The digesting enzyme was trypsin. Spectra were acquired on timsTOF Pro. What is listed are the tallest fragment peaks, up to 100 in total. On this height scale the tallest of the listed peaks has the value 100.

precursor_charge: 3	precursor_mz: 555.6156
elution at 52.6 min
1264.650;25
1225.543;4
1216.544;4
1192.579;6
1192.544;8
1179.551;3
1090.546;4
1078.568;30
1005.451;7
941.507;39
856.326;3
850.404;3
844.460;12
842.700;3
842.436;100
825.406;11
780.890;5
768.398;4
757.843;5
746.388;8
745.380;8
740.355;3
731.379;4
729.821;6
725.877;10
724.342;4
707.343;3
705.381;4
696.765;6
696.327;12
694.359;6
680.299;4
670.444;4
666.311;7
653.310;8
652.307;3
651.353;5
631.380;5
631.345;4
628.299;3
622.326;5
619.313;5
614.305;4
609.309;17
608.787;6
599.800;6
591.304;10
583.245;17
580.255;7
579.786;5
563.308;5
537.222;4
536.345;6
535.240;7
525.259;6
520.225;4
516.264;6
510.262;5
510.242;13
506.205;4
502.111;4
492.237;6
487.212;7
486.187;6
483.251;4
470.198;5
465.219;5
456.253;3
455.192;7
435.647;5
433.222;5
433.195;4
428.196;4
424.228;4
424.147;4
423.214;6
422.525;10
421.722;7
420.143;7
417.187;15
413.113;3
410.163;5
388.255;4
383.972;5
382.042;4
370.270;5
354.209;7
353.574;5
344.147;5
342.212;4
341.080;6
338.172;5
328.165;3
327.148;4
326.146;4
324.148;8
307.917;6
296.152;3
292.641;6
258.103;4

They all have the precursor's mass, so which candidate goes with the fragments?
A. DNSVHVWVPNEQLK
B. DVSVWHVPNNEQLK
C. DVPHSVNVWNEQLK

Chosen: B (DVSVWHVPNNEQLK). Matched b and y ions per candidate: 3 for A, 10 for B and 3 for C.

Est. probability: 99%
Matched peaks:
- internal-PNN, 326.146
- y3, 388.255
- y7++, 421.722
- internal-VWH, 423.214
- internal-PNNE, 455.192
- internal-PNNEQ, 583.245
- y5-NH3, 614.305
- y5, 631.345
- b6, 724.342
- y12++, 725.877
- y6, 745.380
- y7-NH3, 825.406
- y7, 842.436
- y8, 941.507
- y9, 1078.568
- y10, 1264.650